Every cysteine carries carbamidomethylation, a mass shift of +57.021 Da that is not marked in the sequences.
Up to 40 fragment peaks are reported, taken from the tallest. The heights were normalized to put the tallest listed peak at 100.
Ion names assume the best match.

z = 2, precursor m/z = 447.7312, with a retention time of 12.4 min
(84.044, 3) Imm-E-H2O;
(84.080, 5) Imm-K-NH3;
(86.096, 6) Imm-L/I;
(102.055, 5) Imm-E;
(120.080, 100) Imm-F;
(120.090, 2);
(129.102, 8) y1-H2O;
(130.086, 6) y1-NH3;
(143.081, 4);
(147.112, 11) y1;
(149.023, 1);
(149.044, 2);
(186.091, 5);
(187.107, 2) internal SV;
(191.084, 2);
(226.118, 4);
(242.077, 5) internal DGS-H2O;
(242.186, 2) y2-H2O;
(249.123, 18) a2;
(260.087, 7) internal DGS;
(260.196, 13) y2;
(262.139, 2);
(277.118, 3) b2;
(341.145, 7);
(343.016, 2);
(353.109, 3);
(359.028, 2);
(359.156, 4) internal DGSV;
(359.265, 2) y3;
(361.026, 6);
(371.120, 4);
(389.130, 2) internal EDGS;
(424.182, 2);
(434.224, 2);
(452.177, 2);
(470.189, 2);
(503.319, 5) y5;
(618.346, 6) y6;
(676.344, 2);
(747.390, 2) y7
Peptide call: FEDGSVLK
Posterior probability: 99%
Chemical formula: C40H63N9O14; Calculated mass: 893.4494 Da; Precursor error: -1.8 ppm; Intensity explained: 80%; Specificity: one end was not made by the enzyme; Stretches of unproven order: G4-S5

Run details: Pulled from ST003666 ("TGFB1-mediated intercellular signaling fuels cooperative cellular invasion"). The sample was taken from Homo sapiens. Conditioned media from leader and follower cultures; label-free LC-MS/MS proteomics on Orbitrap Fusion Lumos, searched against human UniProtKB/Swiss-Prot. Conditions of this sample: material: conditioned medium; strain: follower subpopulation. The digesting enzyme was trypsin. The peptide ions were fragmented by HCD; the mass spectrometer was Thermo Orbitrap Fusion Lumos Tribrid.